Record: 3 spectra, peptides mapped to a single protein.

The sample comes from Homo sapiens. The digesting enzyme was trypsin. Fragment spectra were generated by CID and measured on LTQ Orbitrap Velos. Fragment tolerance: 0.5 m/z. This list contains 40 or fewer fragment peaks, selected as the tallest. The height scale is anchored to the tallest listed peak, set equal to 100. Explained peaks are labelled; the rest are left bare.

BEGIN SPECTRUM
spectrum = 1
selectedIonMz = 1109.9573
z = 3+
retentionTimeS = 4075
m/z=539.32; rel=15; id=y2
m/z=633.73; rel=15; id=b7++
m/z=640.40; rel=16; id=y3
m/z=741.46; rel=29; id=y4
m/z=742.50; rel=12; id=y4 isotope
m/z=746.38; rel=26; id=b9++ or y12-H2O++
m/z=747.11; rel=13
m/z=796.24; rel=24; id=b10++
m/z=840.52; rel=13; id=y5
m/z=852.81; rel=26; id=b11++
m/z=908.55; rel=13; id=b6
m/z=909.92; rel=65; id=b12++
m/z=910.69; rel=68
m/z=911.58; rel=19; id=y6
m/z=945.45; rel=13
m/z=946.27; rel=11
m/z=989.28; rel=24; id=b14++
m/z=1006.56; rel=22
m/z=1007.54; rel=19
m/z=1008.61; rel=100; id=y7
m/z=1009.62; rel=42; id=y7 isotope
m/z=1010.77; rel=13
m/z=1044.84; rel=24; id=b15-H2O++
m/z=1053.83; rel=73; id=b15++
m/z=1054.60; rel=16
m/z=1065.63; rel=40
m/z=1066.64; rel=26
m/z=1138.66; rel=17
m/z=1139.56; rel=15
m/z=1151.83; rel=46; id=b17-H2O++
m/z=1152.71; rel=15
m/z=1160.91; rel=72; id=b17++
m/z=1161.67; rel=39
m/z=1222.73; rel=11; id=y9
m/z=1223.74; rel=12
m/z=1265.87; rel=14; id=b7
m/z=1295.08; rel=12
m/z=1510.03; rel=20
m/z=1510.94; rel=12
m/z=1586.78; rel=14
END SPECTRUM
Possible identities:
#1 (tmt)-TFTVTEK(tmt)PEVIDASELTPAVTTYK(tmt) (almost certain, 99%)

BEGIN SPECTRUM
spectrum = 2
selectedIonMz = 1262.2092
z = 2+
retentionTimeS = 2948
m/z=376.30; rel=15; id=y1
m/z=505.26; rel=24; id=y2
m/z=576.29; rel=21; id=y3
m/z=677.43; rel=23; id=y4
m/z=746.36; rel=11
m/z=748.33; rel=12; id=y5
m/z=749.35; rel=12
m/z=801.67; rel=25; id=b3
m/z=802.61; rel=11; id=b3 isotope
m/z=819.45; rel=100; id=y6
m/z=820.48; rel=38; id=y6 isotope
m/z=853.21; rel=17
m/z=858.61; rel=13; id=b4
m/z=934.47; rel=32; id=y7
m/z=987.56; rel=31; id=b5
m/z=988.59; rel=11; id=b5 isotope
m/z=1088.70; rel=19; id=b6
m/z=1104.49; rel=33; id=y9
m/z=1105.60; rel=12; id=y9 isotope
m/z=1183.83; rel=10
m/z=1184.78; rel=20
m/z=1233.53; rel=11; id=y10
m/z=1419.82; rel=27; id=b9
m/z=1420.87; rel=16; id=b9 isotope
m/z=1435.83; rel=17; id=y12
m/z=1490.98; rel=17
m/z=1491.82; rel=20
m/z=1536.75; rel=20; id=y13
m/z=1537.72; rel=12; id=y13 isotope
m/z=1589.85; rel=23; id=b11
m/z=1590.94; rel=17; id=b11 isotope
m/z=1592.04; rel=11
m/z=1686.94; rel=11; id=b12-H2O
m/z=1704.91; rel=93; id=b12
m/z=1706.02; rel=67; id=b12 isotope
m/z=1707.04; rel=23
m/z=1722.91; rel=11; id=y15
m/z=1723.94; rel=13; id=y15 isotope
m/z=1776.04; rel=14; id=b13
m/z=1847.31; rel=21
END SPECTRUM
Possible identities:
#1 (tmt)-TLK(tmt)GETTTEAVDAATAEK(tmt) (almost certain, 99%)

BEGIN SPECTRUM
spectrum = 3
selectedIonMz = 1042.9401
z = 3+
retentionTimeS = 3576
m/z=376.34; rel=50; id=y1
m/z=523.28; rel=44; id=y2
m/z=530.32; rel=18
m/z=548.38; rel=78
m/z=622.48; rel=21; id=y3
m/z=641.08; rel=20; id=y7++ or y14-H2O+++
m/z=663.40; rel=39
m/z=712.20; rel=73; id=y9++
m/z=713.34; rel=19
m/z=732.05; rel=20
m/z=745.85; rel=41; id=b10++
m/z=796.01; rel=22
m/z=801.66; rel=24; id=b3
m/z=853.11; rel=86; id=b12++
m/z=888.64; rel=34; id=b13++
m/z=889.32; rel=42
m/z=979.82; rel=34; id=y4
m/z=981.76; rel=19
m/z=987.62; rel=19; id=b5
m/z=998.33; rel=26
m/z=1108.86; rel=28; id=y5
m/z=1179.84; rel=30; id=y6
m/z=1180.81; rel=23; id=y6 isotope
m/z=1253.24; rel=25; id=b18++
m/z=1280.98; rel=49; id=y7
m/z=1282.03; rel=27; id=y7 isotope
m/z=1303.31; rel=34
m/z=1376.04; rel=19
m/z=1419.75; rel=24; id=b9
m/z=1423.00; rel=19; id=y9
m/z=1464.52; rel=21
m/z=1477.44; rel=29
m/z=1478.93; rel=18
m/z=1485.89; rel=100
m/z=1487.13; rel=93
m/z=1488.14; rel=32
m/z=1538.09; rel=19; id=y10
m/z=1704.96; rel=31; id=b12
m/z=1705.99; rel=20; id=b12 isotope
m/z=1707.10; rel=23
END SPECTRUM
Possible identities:
#1 (tmt)-TLK(tmt)GETTTEAVDAATAEK(tmt)VFK(tmt) (almost certain, 99%)

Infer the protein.
Immunoglobulin G-binding protein G (spg, P06654, Streptococcus sp.).

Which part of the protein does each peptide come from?
TLKGETTTEAVDAATAEK (237-254), TLKGETTTEAVDAATAEKVFK (237-257), TFTVTEKPEVIDASELTPAVTTYK (277-300).

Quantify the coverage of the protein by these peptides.
Covered residues: 45/448 (10%).